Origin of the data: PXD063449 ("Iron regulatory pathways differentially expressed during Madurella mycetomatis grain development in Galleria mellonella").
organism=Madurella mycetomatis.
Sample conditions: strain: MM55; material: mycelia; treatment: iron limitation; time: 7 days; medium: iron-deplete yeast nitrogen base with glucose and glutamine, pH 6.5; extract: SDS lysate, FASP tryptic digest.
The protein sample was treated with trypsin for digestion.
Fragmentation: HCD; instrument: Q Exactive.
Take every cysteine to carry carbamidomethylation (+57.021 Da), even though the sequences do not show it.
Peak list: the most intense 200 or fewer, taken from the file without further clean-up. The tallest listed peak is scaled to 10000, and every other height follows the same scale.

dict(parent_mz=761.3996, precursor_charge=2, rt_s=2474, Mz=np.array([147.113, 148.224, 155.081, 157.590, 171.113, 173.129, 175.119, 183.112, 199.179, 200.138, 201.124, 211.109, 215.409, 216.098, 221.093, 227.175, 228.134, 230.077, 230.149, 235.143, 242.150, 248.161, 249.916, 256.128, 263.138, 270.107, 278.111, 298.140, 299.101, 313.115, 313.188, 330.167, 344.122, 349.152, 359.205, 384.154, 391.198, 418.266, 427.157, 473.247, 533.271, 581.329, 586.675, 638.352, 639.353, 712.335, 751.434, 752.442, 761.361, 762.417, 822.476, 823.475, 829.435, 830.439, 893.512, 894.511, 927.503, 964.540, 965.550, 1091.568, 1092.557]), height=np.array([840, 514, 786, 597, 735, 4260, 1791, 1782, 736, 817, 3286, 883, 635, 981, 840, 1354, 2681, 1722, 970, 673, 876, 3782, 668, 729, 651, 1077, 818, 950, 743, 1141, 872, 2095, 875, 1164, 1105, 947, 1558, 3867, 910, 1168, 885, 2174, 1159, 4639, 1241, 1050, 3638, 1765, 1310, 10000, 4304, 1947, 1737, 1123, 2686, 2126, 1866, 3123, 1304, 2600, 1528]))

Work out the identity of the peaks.
147.113 y1 +K, 248.161 y2 +T, 418.266 y4 +GI, 581.329 y5 +Y, 638.352 y6 +G, 751.434 y7 +L, 822.476 y8 +A, 893.512 y9 +A, 964.540 y10 +A, 228.134 b2 +IN, 230.149 y2-H2O, 211.109 b2-NH3, 200.138 a2, 171.113 int. LG, 216.098 int. NT, 221.093 int. GY, 230.077 int. ND, 242.150 int. ALG, 313.188 int. AALG, 344.122 int. NDN, 391.198 int. LGYG, 639.353 y6 13C, 752.442 y7 13C, 823.475 y8 13C, 894.511 y9 13C, 965.550 y10 13C

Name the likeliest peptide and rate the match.
INDNTAAALGYGITK [0.99]

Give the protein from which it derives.
Heat shock protein hsp88 (MMYC01_200975, A0A175WGF5), residues 170 to 184.

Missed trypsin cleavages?
None were missed.

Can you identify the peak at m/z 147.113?
Peak m/z 147.113 -> y1: the last residue (K), charge 1+.

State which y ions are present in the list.
y1, y2, y4, y5, y6, y7, y8, y9 and y10.